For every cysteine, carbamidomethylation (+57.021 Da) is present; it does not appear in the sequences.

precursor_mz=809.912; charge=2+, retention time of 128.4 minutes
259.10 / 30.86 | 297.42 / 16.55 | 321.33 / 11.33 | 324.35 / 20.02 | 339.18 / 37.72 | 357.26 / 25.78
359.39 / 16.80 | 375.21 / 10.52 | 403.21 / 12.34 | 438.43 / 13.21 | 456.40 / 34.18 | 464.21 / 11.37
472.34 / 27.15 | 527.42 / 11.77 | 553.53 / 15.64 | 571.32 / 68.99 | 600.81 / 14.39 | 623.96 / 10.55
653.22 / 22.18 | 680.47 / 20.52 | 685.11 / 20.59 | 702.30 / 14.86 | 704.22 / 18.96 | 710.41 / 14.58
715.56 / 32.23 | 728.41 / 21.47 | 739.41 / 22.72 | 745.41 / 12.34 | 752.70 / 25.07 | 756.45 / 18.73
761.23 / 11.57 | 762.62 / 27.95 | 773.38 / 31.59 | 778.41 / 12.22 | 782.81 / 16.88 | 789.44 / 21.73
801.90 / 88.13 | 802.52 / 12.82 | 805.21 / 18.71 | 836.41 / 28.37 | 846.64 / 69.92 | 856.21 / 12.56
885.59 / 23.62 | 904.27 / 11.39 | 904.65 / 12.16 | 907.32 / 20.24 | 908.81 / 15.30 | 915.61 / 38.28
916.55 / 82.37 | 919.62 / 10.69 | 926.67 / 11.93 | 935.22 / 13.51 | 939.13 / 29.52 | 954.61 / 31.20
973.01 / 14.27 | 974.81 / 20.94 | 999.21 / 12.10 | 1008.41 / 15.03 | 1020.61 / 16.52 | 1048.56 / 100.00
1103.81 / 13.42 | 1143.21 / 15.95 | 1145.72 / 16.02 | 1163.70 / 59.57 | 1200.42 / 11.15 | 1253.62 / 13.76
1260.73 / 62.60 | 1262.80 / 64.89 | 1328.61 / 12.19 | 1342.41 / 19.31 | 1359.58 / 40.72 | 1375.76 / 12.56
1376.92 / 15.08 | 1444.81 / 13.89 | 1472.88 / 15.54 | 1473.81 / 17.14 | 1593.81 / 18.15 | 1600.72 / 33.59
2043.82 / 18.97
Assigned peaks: 359.39 -> y3, 472.34 -> y4, 715.56 -> y6, 846.64 -> y7, 1048.56 -> y9, 1163.70 -> y10, 1262.80 -> y11, 1375.76 -> y12, 752.70 -> y13(2+), 357.26 -> b3, 456.40 -> b4, 571.32 -> b5, 702.30 -> b6, 773.38 -> b7, 904.65 -> b8, 1260.73 -> b11, 1359.58 -> b12, 1472.88 -> b13, 1145.72 -> y10-H2O, 339.18 -> b3-H2O, 438.43 -> b4-H2O, 553.53 -> b5-H2O, 756.45 -> b7-NH3, 1444.81 -> a13, 801.90 -> precursor-NH3(2+), 1473.81 -> b13+i
Peptide matches:
1. DKIVDMAMNEIVLK: 99%
Formula: C70H123N17O22S2
Monoisotopic mass: 1617.8470 Da
Share of listed intensity explained: 48%
Bond coverage: 12 of 13
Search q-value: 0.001
Protein: Beta-ketoacyl-ACP reductase (dnm_055550, A0A975BQT5)
Residues: 200-213
Residues whose order the peaks leave open: N9-E10

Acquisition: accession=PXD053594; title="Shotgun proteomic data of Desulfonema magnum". Organism of origin: Desulfonema magnum str. Montpellier. Experimental condition: material: cells; medium: propionate; extract: whole-cell lysate, in-solution tryptic digest (shotgun). Proteins were proteolysed with trypsin. Instrument: Bruker Daltonics amaZon series. Fragment masses are of low resolution, good to about 0.5 m/z.